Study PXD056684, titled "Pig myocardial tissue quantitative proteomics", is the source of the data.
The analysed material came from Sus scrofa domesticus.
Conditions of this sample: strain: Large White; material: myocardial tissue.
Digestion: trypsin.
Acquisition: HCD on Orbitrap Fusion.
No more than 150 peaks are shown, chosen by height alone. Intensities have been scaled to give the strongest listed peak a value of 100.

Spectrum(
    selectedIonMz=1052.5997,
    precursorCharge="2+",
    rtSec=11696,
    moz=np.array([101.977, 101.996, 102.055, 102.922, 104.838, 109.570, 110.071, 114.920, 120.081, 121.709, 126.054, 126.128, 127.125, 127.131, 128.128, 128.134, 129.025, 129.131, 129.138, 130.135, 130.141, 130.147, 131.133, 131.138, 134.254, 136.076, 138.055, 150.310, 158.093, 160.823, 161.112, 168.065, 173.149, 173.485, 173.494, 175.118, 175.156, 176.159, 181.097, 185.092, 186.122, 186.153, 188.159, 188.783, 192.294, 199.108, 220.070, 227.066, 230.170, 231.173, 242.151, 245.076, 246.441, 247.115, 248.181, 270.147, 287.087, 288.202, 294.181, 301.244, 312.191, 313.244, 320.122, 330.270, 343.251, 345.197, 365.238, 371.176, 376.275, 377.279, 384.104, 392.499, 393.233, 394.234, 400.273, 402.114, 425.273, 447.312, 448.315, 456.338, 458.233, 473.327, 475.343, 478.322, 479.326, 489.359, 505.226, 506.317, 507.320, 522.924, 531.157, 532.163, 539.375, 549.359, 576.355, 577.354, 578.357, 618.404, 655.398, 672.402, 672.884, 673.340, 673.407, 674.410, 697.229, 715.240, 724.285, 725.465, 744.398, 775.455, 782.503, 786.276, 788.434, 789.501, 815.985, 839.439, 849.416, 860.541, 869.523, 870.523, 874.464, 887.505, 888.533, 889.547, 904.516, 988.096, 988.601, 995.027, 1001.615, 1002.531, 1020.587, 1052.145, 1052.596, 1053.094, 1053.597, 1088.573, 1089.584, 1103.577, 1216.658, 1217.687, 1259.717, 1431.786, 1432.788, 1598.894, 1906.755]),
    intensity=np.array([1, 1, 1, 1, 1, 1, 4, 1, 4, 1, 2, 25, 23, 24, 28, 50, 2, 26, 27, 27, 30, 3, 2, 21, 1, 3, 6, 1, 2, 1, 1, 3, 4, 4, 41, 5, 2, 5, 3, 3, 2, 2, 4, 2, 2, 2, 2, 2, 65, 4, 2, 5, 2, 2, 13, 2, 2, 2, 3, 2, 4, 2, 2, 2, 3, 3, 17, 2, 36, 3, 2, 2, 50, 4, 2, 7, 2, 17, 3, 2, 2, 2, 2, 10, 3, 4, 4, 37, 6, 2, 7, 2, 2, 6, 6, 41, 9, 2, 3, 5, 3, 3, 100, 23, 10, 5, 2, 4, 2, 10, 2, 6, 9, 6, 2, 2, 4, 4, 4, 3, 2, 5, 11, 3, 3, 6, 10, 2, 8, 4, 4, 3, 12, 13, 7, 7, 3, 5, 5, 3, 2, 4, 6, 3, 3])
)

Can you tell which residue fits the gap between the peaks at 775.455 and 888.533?
Delta = 113.078; match: leucine or isoleucine (L/I) (residue mass 113.084).

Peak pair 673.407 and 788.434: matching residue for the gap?
Measured gap 115.027 versus residue mass 115.027: a match to aspartate (D).

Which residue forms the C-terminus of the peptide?
Lysine, i.e. K.

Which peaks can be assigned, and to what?
102.06 (imm. E), 126.13 (reporter ion), 127.13 (reporter ion), 127.13 (reporter ion), 128.13 (reporter ion), 128.13 (reporter ion), 129.13 (reporter ion), 129.14 (reporter ion), 130.14 (reporter ion), 130.14 (reporter ion), 130.15 (reporter ion), 131.13 (reporter ion), 131.14 (reporter ion), 136.08 (imm. Y), 181.10 (PT-H2O internal), 199.11 (PT internal), 230.17 (cleaved tag), 231.17 (cleaved tag 13C), 270.15 (APT internal), 294.18 (PTI-H2O internal), 312.19 (PTI internal), 365.24 (a1), 376.28 (y1), 377.28 (y1 13C), 393.23 (b1), 394.23 (b1 13C), 425.27 (PTIL internal), 447.31 (y2), 448.32 (y2 13C), 478.32 (a2), 479.33 (a2 13C), 506.32 (b2), 507.32 (b2 13C), 549.36 (a3), 576.36 (y3), 577.35 (b3), 578.36 (b3 13C), 655.40 (y4-H2O), 673.41 (y4), 674.41 (y4 13C), 775.46 (b5), 788.43 (y5), 860.54 (a6), 887.51 (y6), 888.53 (b6), 1001.62 (b7), 1002.53 (y7), 1052.60 (prec^2), 1053.09 (prec^2 13C), 1053.60 (prec^2 13C2), 1103.58 (y8), 1216.66 (y9), 1217.69 (b9), 1431.79 (b11), 1432.79 (b11 13C), 1598.89 (y13)

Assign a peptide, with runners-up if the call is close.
{"[TMT6plex]-YIAPTILTDVDPEAK[TMT6plex]": "99%"}

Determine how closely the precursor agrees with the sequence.
The expected m/z is 1052.6007, making the error -1.0 ppm.

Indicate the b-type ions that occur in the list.
b1, b2, b3, b5, b6, b7, b9 and b11.

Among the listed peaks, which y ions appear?
y1, y2, y3, y4, y5, y6, y7, y8, y9 and y13.